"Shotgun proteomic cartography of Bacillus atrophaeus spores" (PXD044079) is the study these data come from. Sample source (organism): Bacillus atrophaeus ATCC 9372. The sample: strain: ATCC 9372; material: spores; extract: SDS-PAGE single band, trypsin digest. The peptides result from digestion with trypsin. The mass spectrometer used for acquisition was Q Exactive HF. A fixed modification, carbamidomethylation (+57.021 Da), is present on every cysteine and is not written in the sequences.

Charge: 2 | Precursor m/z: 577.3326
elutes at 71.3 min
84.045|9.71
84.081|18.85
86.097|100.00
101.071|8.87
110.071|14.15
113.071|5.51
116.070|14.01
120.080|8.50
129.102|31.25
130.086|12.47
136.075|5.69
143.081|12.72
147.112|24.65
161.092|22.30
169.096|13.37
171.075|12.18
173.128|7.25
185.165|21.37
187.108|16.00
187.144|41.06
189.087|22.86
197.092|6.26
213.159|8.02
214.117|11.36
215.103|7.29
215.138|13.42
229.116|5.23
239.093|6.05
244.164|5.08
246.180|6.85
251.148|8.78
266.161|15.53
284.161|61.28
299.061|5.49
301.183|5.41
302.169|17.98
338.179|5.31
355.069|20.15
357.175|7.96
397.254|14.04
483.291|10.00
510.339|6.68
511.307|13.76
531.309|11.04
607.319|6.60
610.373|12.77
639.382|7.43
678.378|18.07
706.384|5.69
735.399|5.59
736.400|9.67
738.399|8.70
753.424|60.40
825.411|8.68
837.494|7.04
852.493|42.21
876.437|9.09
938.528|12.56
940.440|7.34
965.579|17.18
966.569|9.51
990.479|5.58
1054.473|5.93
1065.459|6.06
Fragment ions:
84.045 imm. E-H2O
84.081 imm. K-NH3
86.097 imm. L/I
110.071 imm. H
129.102 y_1-H2O
130.086 y_1-NH3
147.112 y_1
161.092 a_2
171.075 b_2-H2O
185.165 LV-CO internal
187.144 TL-CO internal
189.087 b_2
213.159 LV internal
214.117 VN internal
215.138 TL internal
251.148 LH internal
266.161 y_2-H2O
284.161 b_3-H2O
302.169 b_3
357.175 NEI internal
397.254 y_3
483.291 y_8++
510.339 y_4
639.382 y_5
736.400 y_6-NH3
753.424 y_6
852.493 y_7
965.579 y_8
Call: STLVNEILHK (99%)
Modified residues: none | Molecular formula: C51H88N14O16 | Monoisotopic mass: 1152.6503 Da | Species: Bacillus atrophaeus | Observed mass: 1152.651 Da